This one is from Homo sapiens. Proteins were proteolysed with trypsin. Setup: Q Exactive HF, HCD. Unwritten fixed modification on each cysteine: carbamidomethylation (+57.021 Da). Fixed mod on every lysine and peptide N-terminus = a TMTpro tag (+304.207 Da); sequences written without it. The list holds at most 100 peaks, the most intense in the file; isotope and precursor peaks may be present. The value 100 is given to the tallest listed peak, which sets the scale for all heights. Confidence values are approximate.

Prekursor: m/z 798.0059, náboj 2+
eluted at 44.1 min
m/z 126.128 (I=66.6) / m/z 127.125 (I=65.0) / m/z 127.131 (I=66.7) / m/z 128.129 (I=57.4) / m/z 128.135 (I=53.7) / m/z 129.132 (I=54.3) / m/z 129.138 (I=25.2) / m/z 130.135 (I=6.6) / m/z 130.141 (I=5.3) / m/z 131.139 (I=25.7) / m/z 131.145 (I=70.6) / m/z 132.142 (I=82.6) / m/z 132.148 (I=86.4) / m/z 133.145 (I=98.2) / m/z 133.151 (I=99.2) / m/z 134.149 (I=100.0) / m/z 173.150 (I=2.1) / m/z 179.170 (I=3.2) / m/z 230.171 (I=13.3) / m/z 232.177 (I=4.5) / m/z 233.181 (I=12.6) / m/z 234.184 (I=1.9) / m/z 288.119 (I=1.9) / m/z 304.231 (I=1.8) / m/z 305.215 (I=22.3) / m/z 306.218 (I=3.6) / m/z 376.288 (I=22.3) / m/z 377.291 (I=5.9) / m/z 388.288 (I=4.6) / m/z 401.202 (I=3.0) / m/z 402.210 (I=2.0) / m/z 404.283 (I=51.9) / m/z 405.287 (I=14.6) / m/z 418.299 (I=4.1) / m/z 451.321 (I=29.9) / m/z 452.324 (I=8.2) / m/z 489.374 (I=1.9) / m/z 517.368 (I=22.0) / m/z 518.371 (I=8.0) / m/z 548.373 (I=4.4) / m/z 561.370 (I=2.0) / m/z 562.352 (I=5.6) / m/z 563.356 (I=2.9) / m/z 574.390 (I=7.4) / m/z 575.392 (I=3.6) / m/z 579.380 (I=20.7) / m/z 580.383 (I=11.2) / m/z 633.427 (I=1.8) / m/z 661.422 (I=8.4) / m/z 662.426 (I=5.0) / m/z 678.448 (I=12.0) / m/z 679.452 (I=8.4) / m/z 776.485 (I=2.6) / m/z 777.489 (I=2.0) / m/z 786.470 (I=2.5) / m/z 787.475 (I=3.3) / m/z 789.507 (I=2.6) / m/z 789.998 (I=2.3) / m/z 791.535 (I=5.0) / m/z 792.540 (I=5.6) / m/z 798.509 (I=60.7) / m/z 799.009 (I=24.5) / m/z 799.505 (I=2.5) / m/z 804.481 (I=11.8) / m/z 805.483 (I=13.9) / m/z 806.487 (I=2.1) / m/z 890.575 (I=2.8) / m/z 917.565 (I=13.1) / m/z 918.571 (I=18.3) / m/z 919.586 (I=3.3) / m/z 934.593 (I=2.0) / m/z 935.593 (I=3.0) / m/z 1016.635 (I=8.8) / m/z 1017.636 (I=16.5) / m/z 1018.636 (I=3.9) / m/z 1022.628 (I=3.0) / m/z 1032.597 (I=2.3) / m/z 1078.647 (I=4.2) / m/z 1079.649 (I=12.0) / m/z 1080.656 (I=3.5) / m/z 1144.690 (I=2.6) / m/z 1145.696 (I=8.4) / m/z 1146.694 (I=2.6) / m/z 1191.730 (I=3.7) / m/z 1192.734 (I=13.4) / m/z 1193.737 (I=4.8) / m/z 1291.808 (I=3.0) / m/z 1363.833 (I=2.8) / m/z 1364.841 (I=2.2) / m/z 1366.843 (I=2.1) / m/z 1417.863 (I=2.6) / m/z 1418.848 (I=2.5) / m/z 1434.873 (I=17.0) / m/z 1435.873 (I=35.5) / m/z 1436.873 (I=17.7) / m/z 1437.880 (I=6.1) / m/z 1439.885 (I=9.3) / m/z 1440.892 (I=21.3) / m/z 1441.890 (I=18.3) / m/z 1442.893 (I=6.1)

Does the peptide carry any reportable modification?
The answer is yes: methylation on E5.

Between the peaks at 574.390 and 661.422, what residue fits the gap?
Observed 87.032, residue mass 87.032, matched to serine (S).

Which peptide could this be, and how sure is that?
VIGSE[+14.0157]LVQK (strong)

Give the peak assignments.
134.149 tag reporter | 133.151 tag reporter | 133.145 tag reporter | 132.148 tag reporter | 132.142 tag reporter | 131.145 tag reporter | 127.131 tag reporter | 126.128 tag reporter | 127.125 tag reporter | 128.129 tag reporter | 129.132 tag reporter | 128.135 tag reporter | 404.283 b1 | 451.321 y1 | 131.139 tag reporter | 129.138 tag reporter | 305.215 tag ion | 376.288 a1 | 517.368 b2 | 579.380 y2 | 405.287 b1 iso1 | 917.565 b6 | 678.448 y3 | 804.481 b5 | 580.383 y2 iso1 | 1016.635 b7 | 661.422 b4 | 679.452 y3 iso1 | 452.324 y1 iso1 | 518.371 b2 iso1 | 574.390 b3 | 130.135 tag reporter | 377.291 a1 iso1 | 562.352 y2-17 | 130.141 tag reporter | 662.426 b4 iso1 | 791.535 y4 | 1078.647 y7 | 1191.730 y8 | 575.392 b3 iso1 | 306.218 tag ion iso1 | 401.202 IGSE[+14.0157] internal | 563.356 y2-17 iso1 | 1144.690 b8 | 776.485 a5 | 786.470 b5-18 | 777.489 a5 iso1 | 561.370 y2-18 | 934.593 y5 | 489.374 a2 | 288.119 GSE[+14.0157] internal | 633.427 a4